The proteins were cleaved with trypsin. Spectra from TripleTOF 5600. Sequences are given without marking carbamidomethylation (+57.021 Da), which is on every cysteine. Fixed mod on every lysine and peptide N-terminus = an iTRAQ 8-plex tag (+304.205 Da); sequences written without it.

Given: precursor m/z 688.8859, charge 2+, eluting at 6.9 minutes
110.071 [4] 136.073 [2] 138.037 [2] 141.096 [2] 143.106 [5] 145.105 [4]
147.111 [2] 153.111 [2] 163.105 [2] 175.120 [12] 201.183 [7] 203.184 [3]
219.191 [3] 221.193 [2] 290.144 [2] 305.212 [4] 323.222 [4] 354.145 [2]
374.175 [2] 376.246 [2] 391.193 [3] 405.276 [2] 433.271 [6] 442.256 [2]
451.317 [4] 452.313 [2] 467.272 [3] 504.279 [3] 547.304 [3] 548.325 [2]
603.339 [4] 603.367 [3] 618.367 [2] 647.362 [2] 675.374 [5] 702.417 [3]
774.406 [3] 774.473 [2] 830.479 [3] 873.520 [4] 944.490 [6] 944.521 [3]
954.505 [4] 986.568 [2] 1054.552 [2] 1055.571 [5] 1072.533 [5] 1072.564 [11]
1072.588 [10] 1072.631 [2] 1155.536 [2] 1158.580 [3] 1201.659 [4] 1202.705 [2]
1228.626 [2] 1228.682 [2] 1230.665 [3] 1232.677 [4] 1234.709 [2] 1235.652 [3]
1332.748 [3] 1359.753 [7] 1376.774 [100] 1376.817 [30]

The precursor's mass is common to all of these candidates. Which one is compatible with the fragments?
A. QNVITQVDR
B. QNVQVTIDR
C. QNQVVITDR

(C)

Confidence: 99%
Fragment ions:
  175.120 y(1)+
  290.144 y(2)+
  305.212 intact tag
  391.193 y(3)+
  405.276 a(1)+
  433.271 b(1)+
  504.279 y(4)+
  547.304 b(2)+
  603.339 y(5)+
  675.374 b(3)+
  702.417 y(6)+
  830.479 y(7)+
  873.520 b(5)+
  944.521 y(8)+
  1376.774 parent+